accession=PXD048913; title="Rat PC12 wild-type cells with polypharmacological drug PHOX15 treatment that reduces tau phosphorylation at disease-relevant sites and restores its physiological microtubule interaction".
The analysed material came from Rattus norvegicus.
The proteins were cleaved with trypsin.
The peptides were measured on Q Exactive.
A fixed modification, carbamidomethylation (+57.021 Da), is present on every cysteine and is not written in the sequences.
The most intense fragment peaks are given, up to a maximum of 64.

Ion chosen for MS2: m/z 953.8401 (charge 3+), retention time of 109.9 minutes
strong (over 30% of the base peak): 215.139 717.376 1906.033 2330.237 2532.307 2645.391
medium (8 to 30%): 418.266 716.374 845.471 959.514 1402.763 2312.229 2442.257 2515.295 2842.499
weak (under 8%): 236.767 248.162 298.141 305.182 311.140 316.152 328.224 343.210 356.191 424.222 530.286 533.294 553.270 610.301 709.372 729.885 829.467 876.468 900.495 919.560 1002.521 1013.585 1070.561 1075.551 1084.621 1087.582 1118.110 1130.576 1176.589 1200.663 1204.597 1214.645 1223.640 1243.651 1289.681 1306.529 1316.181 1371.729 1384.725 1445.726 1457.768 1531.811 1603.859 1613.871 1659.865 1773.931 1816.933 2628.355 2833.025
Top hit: TLLSDPTYRELIEQLQNKPSDLGTK, 0.99
Modifications: none
Chemical formula: C125H207N33O43
Monoisotopic mass: 2858.5026 Da
Mass error: -1.4 ppm
Explained intensity: 64%
Bonds covered: 16 of 24
From protein: Stress-induced-phosphoprotein 1 (Stip1, O35814)
Organism: Rattus norvegicus
Neutral mass: 2858.498 Da
Residues whose order the peaks leave open: T1-L2, S4-D5, P6-E10, P19-S20, T24-K25
Marked peaks: 215.139 is b2; 248.162 is y2; 298.141 is LSD-H2O internal; 305.182 is y3; 316.152 is LSD internal; 328.224 is b3; 356.191 is LQN internal; 418.266 is y4; 530.286 is b5; 533.294 is y5; 717.376 is y7; 845.471 is y8; 959.514 is y9; 1070.561 is y10-NH3; 1087.582 is y10; 1176.589 is b10; 1200.663 is y11; 1214.645 is y21-NH3^2+; 1289.681 is b11; 1402.763 is b12; 1457.768 is y13; 1531.811 is b13; 1659.865 is b14; 2312.229 is y20-H2O; 2330.237 is y20; 2442.257 is b21; 2515.295 is y22-NH3; 2532.307 is y22; 2628.355 is y23-NH3; 2645.391 is y23
Likely also present: LSYCGGGEALAIPFEPAR [z=2] - 343.210 is y3; 716.374 is y6; 900.495 is y8; 1013.585 is y9; 1084.621 is y10; 1384.725 is y14